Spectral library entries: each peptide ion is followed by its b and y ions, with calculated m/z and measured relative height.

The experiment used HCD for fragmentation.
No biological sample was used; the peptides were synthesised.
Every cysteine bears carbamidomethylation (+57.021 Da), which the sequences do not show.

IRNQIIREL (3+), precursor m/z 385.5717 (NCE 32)
132.1019  16 (y1),
270.1924  13 (b2),
384.2354  17 (b3),
417.2456  42 (y3),
447.7852  2 (b7^2+),
512.2939  51 (b4),
521.3118  8 (y8^2+),
530.3297  100 (y4),
625.3780  3 (b5),
643.4138  11 (y5)

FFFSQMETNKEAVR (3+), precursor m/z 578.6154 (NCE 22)
295.1441  20 (b2),
409.2299  1 (y7^2+),
442.2125  2 (b3),
474.2671  1 (y4),
539.2715  3 (y9^2+),
603.3008  4 (y10^2+),
646.8168  23 (y11^2+),
720.3510  100 (y12^2+),
793.8852  13 (y13^2+)

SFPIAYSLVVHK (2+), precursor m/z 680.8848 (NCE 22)
147.1128  1 (y1),
235.1077  4 (b2),
284.1717  2 (y2),
332.1605  2 (b3),
383.2401  1 (y3),
445.2445  2 (b4),
482.3085  1 (y4),
516.2817  2 (b5),
563.8346  100 (y10^2+),
637.3688  1 (y11^2+),
682.4246  3 (y6),
845.4880  6 (y7),
916.5251  6 (y8),
1029.6091  2 (y9),
1126.6619  8 (y10),
1214.6569  1 (b11)

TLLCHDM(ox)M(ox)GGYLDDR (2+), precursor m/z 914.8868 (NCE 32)
175.1190  46 (y1),
215.1390  59 (b2),
290.1459  100 (y2),
328.2231  19 (b3),
405.1729  13 (y3),
488.2537  5 (b4),
518.2569  9 (y4),
625.3126  11 (b5),
671.2635  21 (y11^2+),
681.3203  7 (y5),
738.3417  12 (y6),
740.3396  24 (b6),
751.2789  18 (y12^2+),
795.3632  31 (y7),
807.8209  19 (y13^2+),
864.3629  5 (y14^2+),
887.3750  4 (b7),
942.3986  9 (y8),
1089.4340  9 (y9),
1148.4534  5 (b10),
1204.4609  13 (y10),
1341.5198  10 (y11),
1501.5504  7 (y12),
1539.6277  5 (b13)

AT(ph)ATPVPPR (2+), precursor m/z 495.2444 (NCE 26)
175.1190  3 (y1),
253.0584  3 (b2),
272.1717  3 (y2),
283.1765  18 (y5^2+),
324.0955  1 (b3),
333.7003  4 (y6^2+),
369.2245  29 (y3),
425.1432  7 (b4),
468.2929  3 (y4),
565.3456  100 (y5),
621.2643  1 (b6),
666.3933  12 (y6),
737.4304  8 (y7)

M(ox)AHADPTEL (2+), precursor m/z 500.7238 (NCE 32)
132.1019  48 (y1),
219.0798  2 (b2),
261.1445  3 (y2),
271.6050  7 (b5^2+),
320.1314  3 (b6^2+),
356.1387  20 (b3),
370.6552  2 (b7^2+),
427.1758  19 (b4),
435.1765  1 (b8^2+),
459.2449  2 (y4),
542.2028  100 (b5),
639.2555  10 (b6),
740.3032  22 (b7),
869.3458  20 (b8)

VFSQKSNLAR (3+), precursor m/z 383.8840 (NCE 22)
175.1190  2 (y1),
246.1561  2 (y2),
247.1441  9 (b2),
344.7086  5 (y6^2+),
359.2401  1 (y3),
408.7379  3 (y7^2+),
452.2540  100 (y8^2+),
452.7480  46 (b8^2+),
473.2831  2 (y4),
525.7881  65 (y9^2+),
560.3151  11 (y5),
688.4100  10 (y6)

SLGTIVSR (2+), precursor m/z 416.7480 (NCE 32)
175.1190  14 (y1),
201.1234  17 (b2),
258.1448  3 (b3),
262.1510  5 (y2),
359.1925  1 (b4),
361.2194  14 (y3),
474.3035  14 (y4),
575.3511  9 (y5),
632.3726  100 (y6),
745.4567  1 (y7)

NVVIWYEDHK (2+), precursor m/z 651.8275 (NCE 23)
147.1128  4 (y1),
214.1186  96 (b2),
284.1717  14 (y2),
313.1870  100 (b3),
399.1987  5 (y3),
426.2711  29 (b4),
439.1956  4 (y6^2+),
495.7376  5 (y7^2+),
528.2413  7 (y4),
545.2719  63 (y8^2+),
594.8060  10 (y9^2+),
612.3504  7 (b5),
691.3046  27 (y5),
775.4138  2 (b6),
877.3839  73 (y6),
904.4564  1 (b7),
990.4680  80 (y7),
1019.4833  2 (b8),
1089.5364  76 (y8),
1156.5422  2 (b9)

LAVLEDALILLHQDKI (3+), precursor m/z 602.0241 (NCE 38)
132.1019  5 (y1),
185.1284  100 (b2),
260.1969  10 (y2),
284.1969  26 (b3),
320.6743  2 (y5^2+),
375.2238  5 (y3),
377.2163  1 (y6^2+),
397.2809  2 (b4),
433.7584  2 (y7^2+),
490.3004  2 (y8^2+),
503.2824  11 (y4),
526.3235  6 (b5),
546.8424  1 (y9^2+),
582.3610  2 (y10^2+),
639.8745  1 (y11^2+),
640.3413  36 (y5),
641.3505  11 (b6),
704.3958  2 (y12^2+),
712.3876  2 (b7),
753.4254  19 (y6),
760.9377  1 (y13^2+),
866.5094  23 (y7),
979.5935  16 (y8),
1092.6776  7 (y9),
1163.7147  4 (y10),
1164.7239  2 (b11),
1278.7416  6 (y11),
1407.7842  4 (y12)